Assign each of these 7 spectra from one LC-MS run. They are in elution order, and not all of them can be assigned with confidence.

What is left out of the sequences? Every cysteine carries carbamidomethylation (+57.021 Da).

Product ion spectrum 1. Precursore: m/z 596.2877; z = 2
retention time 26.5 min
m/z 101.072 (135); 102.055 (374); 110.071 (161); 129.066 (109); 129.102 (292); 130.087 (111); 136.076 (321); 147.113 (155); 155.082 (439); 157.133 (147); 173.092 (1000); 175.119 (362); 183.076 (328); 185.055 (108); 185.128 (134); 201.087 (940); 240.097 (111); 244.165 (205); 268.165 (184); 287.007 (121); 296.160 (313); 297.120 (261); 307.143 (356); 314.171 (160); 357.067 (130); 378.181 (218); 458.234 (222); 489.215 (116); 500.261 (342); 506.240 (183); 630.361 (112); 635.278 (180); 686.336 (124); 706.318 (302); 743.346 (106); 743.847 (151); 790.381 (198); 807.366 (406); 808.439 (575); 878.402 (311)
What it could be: {"EALATAEQACK": 0.99}
Fragment matches:
101.07,imm Q
102.06,a1
129.10,y1-H2O
130.09,y1-NH3
147.11,y1
157.13,internal-AL-CO
173.09,a2
183.08,b2-H2O
185.13,internal-AL
201.09,b2
296.16,b3-H2O
307.14,y2
314.17,b3
378.18,y3
489.22,y4-NH3
506.24,y4
635.28,y5
686.34,b7
706.32,y6
807.37,y7
878.40,y8

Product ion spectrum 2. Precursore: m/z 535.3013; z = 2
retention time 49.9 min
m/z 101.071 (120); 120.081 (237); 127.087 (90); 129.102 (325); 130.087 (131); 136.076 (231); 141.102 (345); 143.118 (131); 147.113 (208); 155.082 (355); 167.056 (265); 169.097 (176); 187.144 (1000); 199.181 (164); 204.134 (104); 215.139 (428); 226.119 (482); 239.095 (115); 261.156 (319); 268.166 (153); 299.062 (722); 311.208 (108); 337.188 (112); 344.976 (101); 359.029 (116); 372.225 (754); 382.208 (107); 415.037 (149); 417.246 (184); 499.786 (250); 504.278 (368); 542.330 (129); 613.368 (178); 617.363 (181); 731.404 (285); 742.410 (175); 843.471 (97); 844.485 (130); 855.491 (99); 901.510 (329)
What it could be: {"APGLNLSGVGGK": 0.99}
Fragment matches:
129.10,y1-H2O
130.09,y1-NH3
141.10,a2
147.11,y1
169.10,b2
204.13,y2
226.12,b3
261.16,y3
268.17,internal-PGL
382.21,internal-PGLN
417.25,y5
499.79,y11++
504.28,y6
617.36,y7
731.40,y8
844.49,y9
901.51,y10

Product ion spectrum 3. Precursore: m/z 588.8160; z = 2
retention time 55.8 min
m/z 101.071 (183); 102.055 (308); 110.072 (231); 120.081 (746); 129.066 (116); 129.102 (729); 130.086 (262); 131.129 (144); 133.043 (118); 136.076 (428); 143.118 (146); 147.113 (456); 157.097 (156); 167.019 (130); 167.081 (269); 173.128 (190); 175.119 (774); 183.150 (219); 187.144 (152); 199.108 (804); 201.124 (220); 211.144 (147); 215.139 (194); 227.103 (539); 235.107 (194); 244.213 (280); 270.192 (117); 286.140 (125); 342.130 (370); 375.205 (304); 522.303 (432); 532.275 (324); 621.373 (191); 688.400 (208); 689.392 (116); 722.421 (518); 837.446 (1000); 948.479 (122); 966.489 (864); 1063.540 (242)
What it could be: {"IPEDTVTFVR": 0.99}
Fragment matches:
102.06,imm E
120.08,imm F
173.13,internal-TV-CO
175.12,y1
183.15,a2
199.11,internal-PE-CO
201.12,internal-TV
211.14,b2
227.10,internal-PE
342.13,internal-PED
522.30,y4
532.28,y9++
621.37,y5
722.42,y6
837.45,y7
948.48,y8-H2O
966.49,y8
1063.54,y9

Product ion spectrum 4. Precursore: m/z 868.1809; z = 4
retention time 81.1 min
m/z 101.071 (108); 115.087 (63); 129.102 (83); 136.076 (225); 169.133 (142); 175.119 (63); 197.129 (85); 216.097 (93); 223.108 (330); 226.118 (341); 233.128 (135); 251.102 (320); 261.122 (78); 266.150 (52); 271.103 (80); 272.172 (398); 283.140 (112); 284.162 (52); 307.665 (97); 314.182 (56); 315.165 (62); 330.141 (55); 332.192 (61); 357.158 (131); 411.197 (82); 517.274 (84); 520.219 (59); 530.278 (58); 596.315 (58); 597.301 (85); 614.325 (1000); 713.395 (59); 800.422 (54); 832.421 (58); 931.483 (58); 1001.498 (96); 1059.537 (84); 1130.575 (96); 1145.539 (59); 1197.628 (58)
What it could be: {"SYIPQIHMGPAVQAPQMYPYPVSNSVPGQQGK": 0.90}
Fragment matches:
101.07,imm Q
129.10,y1-H2O
136.08,imm Y
169.13,internal-PV-CO
197.13,internal-PV
223.11,a2
226.12,internal-PQ
233.13,internal-YP-CO
251.10,b2
261.12,internal-YP
266.15,internal-PVS-H2O
283.14,internal-PGQ
284.16,internal-PVS
307.67,y6++
314.18,y3-H2O
315.17,y3-NH3
332.19,y3
357.16,internal-PQM
411.20,internal-PGQQ
517.27,y5
520.22,internal-PQMY
597.30,y6-NH3
614.33,y6
713.40,y7
800.42,y8
1001.50,y10
1197.63,y12

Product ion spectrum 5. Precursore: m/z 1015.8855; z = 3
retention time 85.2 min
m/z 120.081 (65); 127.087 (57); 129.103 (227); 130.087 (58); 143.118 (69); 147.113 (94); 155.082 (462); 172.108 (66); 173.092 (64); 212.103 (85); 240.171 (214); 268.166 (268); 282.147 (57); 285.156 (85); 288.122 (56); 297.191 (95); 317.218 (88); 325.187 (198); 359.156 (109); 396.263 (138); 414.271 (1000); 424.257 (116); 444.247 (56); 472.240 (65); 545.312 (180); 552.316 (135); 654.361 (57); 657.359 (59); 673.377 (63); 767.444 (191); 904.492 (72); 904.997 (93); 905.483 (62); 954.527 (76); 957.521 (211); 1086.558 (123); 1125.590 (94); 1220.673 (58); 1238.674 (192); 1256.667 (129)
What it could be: {"ATGEIKGPTVGGGLPGIGVQGLEGNLQMPGIK": 0.90}
Fragment matches:
129.10,y1-H2O
130.09,y1-NH3
147.11,y1
155.08,b2-H2O
173.09,b2
212.10,b3-H2O
268.17,internal-GLP
285.16,internal-GVQ
317.22,y3
325.19,internal-GGLP
359.16,b4
396.26,y4-H2O
414.27,y4
424.26,internal-PGIGV
444.25,a5
472.24,b5
545.31,y5
552.32,internal-PGIGVQ
657.36,b7
904.49,y18++
905.00,y18++ iso1
954.53,b10
957.52,y9
1086.56,y10
1125.59,b13
1220.67,b14-H2O
1238.67,b14
1256.67,y12

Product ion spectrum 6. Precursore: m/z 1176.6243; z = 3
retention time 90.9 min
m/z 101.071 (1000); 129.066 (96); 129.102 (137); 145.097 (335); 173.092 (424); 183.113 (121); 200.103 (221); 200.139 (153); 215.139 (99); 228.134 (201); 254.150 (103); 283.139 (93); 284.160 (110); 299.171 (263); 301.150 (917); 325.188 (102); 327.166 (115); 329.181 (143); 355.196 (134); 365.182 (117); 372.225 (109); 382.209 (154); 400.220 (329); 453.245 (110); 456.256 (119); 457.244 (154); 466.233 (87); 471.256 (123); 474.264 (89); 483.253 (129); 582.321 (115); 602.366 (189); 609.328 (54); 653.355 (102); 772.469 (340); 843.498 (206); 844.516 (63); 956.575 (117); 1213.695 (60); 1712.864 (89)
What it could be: {"TAQVASLTSELTTLNATIQQQDQELAGLKQQAK": 0.90}
Fragment matches:
101.07,imm Q
129.07,internal-AG
129.10,y1-H2O
145.10,a2
173.09,b2
200.10,internal-AQ
200.14,y2-H2O
215.14,internal-LT
228.13,internal-QV
283.14,b3-H2O
299.17,internal-AQV
301.15,b3
329.18,y3-NH3
372.23,a4
382.21,b4-H2O
400.22,b4
453.25,b5-H2O
456.26,y4-H2O
457.24,y4-NH3
471.26,b5
474.26,y4
602.37,y5
653.36,b7-H2O
772.47,y7
843.50,y8
956.58,y9
1213.70,y11
1712.86,y15

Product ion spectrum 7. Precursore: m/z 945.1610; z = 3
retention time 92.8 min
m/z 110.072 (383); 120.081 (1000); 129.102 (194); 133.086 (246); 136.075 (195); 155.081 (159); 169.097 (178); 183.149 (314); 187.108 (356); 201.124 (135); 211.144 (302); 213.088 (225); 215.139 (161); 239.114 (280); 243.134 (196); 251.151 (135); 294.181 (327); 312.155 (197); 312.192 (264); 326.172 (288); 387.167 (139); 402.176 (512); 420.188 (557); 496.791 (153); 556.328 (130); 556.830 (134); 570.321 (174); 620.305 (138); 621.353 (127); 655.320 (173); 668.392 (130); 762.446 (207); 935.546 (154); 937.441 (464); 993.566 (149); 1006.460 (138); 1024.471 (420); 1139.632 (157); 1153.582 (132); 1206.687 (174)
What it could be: {"DVPLTIKDPAVGFLETISPGYSIHTY": 0.60}
Fragment matches:
110.07,imm H
120.08,imm F
136.08,imm Y
155.08,internal-PG
169.10,internal-PA
183.15,internal-PL-CO
187.11,a2
201.12,internal-IS
211.14,internal-PL
213.09,internal-DP
215.14,internal-LT
239.11,internal-HT
243.13,internal-LE
251.15,internal-IH
294.18,internal-PLT-H2O
312.16,b3
312.19,internal-PLT
402.18,y3-H2O
420.19,y3
620.31,y5
655.32,internal-PGYSIH
937.44,y8
1006.46,y9-H2O
1024.47,y9

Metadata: Species sampled: Homo sapiens. Sample details: material: primary macrophages; treatment: uninfected; time: 6 h; extract: phosphopeptide enrichment (iron affinity); method: Q Exactive positive DDA top10 HCD, 110 min gradient. Precursor fragmentation: HCD.